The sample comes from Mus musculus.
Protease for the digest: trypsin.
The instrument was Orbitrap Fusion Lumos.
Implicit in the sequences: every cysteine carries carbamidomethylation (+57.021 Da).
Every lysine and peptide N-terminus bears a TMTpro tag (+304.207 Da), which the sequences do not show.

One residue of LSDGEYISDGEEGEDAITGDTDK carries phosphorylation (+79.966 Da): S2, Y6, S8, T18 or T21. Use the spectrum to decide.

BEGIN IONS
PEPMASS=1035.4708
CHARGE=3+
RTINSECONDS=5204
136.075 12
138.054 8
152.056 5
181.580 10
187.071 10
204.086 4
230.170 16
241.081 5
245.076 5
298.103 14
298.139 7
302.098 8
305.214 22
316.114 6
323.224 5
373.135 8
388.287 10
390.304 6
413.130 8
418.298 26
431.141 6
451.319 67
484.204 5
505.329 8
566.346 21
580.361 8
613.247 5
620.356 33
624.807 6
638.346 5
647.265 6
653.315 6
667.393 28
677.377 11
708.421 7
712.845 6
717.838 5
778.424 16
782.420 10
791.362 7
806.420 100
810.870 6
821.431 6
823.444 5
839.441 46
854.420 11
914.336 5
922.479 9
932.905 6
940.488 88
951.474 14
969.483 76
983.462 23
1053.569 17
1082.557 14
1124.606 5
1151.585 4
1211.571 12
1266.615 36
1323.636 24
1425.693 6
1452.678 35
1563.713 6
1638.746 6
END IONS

Answer: S8 (LSDGEYIS(ph)DGEEGEDAITGDTDK). Take b6 at 969.483 and b7 at 1082.557: this evidence fits S8 and not Y6. When tested against b3 at 620.356, b5 at 806.420 and b6 at 969.483, the placement at S8 holds and the placement at S2 does not. Judged by y6 at 940.488, y7 at 1053.569 and y11 at 1425.693, the fit is to S8 and not to T18.

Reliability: almost certain, 99%
Fragment assignments: 806.42 = b5, 940.49 = y6, 969.48 = b6, 451.32 = y1, 839.44 = y5, 1266.62 = b9-H3PO4, 1452.68 = b11-H3PO4, 620.36 = b3, 667.39 = y3, 418.30 = b1, 1323.64 = b10-H3PO4, 305.21 = whole tag, 566.35 = y2, 1053.57 = y7, 778.42 = a5, 1082.56 = b7, 951.47 = b6-H2O, 298.10 = GEE-H2O internal, 136.08 = immonium Y, 677.38 = b4, 187.07 = GE internal, 782.42 = y4, 922.48 = y6-H2O, 302.10 = DGE internal, 505.33 = b2, 373.14 = GEEG internal, 316.11 = GEE internal, 390.30 = a1, 821.43 = y5-H2O, 1425.69 = y11, 1638.75 = b13-H3PO4, 431.14 = DGEE internal, 1124.61 = y8, 245.08 = ED internal, 1151.59 = b8-H3PO4